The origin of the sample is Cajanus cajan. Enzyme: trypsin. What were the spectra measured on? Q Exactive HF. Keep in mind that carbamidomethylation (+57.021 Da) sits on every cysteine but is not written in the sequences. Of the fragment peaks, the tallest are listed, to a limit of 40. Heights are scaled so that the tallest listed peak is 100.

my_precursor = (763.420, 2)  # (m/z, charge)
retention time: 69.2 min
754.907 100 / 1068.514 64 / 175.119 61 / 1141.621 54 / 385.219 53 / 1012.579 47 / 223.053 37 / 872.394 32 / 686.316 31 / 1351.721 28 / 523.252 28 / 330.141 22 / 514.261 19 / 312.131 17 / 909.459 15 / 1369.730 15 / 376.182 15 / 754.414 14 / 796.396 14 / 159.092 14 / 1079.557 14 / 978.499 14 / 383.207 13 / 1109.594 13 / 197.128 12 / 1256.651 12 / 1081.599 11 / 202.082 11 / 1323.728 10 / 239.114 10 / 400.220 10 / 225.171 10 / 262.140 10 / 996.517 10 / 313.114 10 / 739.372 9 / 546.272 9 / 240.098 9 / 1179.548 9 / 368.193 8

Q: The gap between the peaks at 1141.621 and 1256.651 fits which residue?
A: The spacing of 115.030 matches aspartate (D), whose residue mass is 115.027.

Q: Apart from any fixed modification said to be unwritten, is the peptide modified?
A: No reportable modification.

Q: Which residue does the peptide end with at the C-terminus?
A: That is arginine (R).

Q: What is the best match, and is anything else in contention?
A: RIDEGPAGISILER [near certain]

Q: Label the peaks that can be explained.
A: 175.119: y1 | 368.193: b3-NH3 | 385.219: b3 | 400.220: y3-NH3 | 514.261: b4 | 739.372: b7 | 754.414: parent-H2O^2+ | 754.907: parent-NH3^2+ | 796.396: b8 | 978.499: b10-H2O | 996.517: b10 | 1012.579: y10 | 1081.599: a11 | 1109.594: b11 | 1141.621: y11 | 1256.651: y12 | 1323.728: a13 | 1351.721: b13 | 1369.730: y13
Probable second peptide in the scan: NSQQPVWYFNDK, charge 2, m/z 763.36; its peaks: 202.082: b2 | 262.140: y2 | 330.141: b3 | 376.182: y3 | 523.252: y4 | 686.316: y5 | 872.394: y6 | 1068.514: y8